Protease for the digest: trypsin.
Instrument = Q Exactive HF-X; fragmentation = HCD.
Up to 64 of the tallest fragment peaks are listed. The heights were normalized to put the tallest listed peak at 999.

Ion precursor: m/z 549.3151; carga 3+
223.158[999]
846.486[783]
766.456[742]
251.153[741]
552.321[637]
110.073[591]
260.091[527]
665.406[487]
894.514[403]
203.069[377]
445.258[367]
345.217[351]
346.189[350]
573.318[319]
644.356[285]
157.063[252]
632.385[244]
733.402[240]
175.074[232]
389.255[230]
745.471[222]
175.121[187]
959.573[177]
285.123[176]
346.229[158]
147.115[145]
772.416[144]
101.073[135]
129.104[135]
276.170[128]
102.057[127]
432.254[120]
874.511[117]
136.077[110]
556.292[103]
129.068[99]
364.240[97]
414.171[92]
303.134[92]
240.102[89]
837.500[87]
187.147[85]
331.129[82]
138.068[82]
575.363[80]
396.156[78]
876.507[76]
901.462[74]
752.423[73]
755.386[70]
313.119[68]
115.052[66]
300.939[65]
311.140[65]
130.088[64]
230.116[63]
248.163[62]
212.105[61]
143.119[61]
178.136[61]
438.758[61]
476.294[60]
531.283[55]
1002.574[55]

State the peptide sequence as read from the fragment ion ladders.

The neutral mass is 1644.923 Da for the 3+ precursor at m/z 549.3151.

y fragments, read from the C-terminus, starting with one water and one proton (19.018):
y1 175.121: +156.103 = R
y3 346.189: +171.068 = tentatively G + N, order unknown
y4 445.258: +99.069 = V
y5 573.318: +128.060 = Q
y6 644.356: +71.038 = A
y7 772.416: +128.060 = Q
y8 901.462: +129.046 = E
Spacing between the final y ion and MH+: 744.47 = a gap, not read here

b fragments, read from the N-terminus, starting with one proton (1.007):
b 476.294: +475.287 = a gap, not read here
b 575.363: +99.069 = V
b 632.385: +57.022 = G
b 745.471: +113.086 = L/I
b 874.511: +129.040 = E
b 1002.574: +128.063 = Q

Sequence with mass gaps: [gap 475.287]VGLEQAQV[gap 171.068]R. Mass does not tell L from I, so L stands for either.

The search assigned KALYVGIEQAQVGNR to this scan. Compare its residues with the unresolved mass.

475.287 = KALY (calculated 475.279)
171.068 = GN (calculated 171.064)
Whole peptide: calculated 1644.895 Da, measured 1644.923.

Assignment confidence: confident
Labelled peaks: 175.121 y1+, 346.189 y3+, 445.258 y4+, 573.318 y5+, 644.356 y6+, 772.416 y7+, 901.462 y8+, 476.294 b4+, 575.363 b5+, 632.385 b6+, 745.471 b7+, 874.511 b8+, 1002.574 b9+, 556.292 y5-NH3+, 755.386 y7-NH3+, 101.073 imm. Q, 102.057 imm. E, 136.077 imm. Y
Apparently also in the isolation window: HIIGLMSPTK, 2+, precursor 548.82. Ions: 147.115 y1+, 248.163 y2+, 251.153 b2+, 345.217 y3+, 364.240 b3+, 432.254 y4+, 733.402 y7+, 752.423 b7+, 846.486 y8+, 959.573 y9+